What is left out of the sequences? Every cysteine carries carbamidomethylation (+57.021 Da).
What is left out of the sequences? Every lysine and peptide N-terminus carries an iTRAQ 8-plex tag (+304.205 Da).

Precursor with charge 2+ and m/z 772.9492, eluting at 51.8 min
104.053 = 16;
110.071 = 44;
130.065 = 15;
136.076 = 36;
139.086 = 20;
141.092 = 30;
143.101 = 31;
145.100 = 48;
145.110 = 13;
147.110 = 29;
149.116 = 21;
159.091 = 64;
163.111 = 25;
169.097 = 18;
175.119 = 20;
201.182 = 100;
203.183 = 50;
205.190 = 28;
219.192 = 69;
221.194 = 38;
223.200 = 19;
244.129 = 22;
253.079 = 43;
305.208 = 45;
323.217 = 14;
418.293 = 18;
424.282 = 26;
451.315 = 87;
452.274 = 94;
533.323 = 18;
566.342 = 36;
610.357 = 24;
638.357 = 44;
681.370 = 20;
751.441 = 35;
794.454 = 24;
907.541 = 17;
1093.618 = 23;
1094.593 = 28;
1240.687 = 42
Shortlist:
1. FWIIDDK 99%
Molecular formula: C60[13C]14H113N15[15N]2O18
Intensity explained: 35%
Protein: Uncharacterized protein (C7M84_015098, A0A3R7PCR2)
Protein positions: 175-181
Neutral mass: 1543.884 Da
Specificity: one end was not made by the enzyme
Order not shown by the fragments: none
Matched peaks: {"451.315": "y(1)", "566.342": "y(2)", "681.370": "y(3)", "794.454": "y(4)", "907.541": "y(5)", "1093.618": "y(6)", "452.274": "b(1)", "638.357": "b(2)", "751.441": "b(3)", "424.282": "a(1)", "610.357": "a(2)", "159.091": "immonium W"}

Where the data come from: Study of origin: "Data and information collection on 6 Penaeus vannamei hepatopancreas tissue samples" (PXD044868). Taxonomy: Penaeus vannamei. Sample details: material: hepatopancreas; treatment: white spot syndrome virus infection; time: 12 h post infection. Cleaved with trypsin. The peptides were measured on Q Exactive HF.